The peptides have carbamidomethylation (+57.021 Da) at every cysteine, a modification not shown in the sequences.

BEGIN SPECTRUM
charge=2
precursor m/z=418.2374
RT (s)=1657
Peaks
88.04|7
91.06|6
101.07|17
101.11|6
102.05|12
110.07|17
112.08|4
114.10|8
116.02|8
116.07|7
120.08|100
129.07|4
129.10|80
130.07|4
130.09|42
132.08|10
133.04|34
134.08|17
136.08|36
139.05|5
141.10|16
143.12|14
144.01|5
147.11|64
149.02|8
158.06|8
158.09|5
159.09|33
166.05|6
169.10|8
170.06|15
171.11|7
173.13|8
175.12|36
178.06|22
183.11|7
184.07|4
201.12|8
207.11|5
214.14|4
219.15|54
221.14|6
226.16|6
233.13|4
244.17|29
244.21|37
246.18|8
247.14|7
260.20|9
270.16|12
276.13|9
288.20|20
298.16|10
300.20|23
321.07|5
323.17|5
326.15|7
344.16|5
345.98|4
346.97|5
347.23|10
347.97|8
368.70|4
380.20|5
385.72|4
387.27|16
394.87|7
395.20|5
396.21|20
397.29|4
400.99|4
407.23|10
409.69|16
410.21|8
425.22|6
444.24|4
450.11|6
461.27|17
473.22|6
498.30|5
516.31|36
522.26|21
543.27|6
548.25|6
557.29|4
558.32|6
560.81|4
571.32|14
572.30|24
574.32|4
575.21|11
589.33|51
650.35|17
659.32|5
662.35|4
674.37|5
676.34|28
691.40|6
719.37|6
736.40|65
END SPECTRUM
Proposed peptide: VFQNTVK
How sure: secure
Modified residues: none
Chemical formula: C38H62N10O11
Theoretical neutral mass: 834.4600 Da
Cleavages seen: 6 of 6
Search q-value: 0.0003
Organism: Entamoeba histolytica
Measured neutral mass: 834.460 Da
Assignments: 101.07 is immonium Q, 101.11 is immonium K, 120.08 is immonium F, 129.10 is y(1)-H2O, 130.09 is y(1)-NH3, 147.11 is y(1), 219.15 is a(2), 246.18 is y(2), 247.14 is b(2), 326.15 is QNT-H2O internal, 344.16 is QNT internal, 347.23 is y(3), 368.70 is y(6)++, 444.24 is y(4)-NH3, 461.27 is y(4), 571.32 is y(5)-H2O, 572.30 is y(5)-NH3, 589.33 is y(5), 719.37 is y(6)-NH3, 736.40 is y(6)

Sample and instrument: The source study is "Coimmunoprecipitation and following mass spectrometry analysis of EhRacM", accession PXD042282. Sample origin: Entamoeba histolytica HM-1:IMSS. Conditions of this sample: strain: HM-1:IMSS; material: trophozoites; genotype: HA-EhRacM overexpression; treatment: DSP crosslinking; medium: BIS medium; extract: anti-HA co-immunoprecipitation eluate. Proteins were cut into peptides with trypsin. Instrument used: Orbitrap Fusion Lumos.